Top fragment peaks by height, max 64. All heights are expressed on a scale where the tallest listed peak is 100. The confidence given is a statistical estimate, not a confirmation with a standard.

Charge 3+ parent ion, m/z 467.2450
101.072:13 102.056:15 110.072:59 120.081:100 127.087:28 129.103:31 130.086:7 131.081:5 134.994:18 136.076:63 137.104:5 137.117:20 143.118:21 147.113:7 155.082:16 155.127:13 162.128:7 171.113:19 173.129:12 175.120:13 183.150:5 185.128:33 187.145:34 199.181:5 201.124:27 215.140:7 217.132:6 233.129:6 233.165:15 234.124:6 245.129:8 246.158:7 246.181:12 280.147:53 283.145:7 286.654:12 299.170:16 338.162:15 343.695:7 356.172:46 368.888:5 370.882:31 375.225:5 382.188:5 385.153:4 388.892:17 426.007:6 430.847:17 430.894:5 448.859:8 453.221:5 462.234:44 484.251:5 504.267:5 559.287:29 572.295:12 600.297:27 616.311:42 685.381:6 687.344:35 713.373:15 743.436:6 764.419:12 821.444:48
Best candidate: AFHPFIAGPYNR[Label:13C(6)15N(4)], 0.99
Modified residues: a heavy SILAC label on R12
Elemental formula: C61[13C]6H92N14[15N]4O15
Intensity explained: 56%
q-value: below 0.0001
Source protein: Vigilin (HDLBP, Q00341)
Position in protein: 232-243
Observed mass: 1398.713 Da
Fragment matches: 110.072: imm H, 120.081: imm F, 127.087: int(GP-CO), 136.076: imm Y, 155.082: int(GP), 185.128: y1, 217.132: int(PF-CO), 245.129: int(PF), 280.147: y4++, 299.170: y2, 338.162: b3-H2O, 356.172: b3, 382.188: int(FHP), 453.221: b4, 462.234: y3, 559.287: y4, 572.295: a5, 600.297: b5, 616.311: y5, 685.381: a6, 687.344: y6, 713.373: b6

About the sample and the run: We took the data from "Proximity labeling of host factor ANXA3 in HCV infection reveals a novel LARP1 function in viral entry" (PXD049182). For digestion, trypsin was used. The fragmentation method was HCD, and the measurements were made on Q Exactive.